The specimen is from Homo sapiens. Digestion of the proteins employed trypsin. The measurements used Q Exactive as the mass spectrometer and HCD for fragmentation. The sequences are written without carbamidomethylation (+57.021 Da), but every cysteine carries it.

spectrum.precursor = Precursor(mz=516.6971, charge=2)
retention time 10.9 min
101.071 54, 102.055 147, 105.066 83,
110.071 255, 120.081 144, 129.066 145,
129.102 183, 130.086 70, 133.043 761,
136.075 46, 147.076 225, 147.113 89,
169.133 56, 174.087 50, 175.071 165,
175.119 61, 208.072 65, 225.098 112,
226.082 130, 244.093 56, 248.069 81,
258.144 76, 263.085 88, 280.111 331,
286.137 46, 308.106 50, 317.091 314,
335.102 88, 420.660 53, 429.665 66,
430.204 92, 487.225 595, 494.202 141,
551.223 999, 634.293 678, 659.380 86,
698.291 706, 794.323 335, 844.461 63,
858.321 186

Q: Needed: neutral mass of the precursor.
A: The value is 1031.380 Da, the product of (m/z − 1.00728) and 2.

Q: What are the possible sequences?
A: SSCFGGRM(+15.99)D, confident, 99%

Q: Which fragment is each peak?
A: 120.081 [Imm-F], 133.043 [Imm-C(cam)], 147.076 [a2], 175.071 [b2], 317.091 [b3-18], 335.102 [b3], 420.660 [y7-18^2+], 429.665 [y7^2+], 430.204 [y4-64], 487.225 [y5-64], 494.202 [y4], 551.223 [y5], 634.293 [y6-64], 698.291 [y6], 794.323 [y7-64], 858.321 [y7]

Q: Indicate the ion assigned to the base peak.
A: The peak at m/z 551.223 is assigned to y5, which represents the last 5 residues (GGRMD), charge 1+.

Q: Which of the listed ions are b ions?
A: b2 and b3.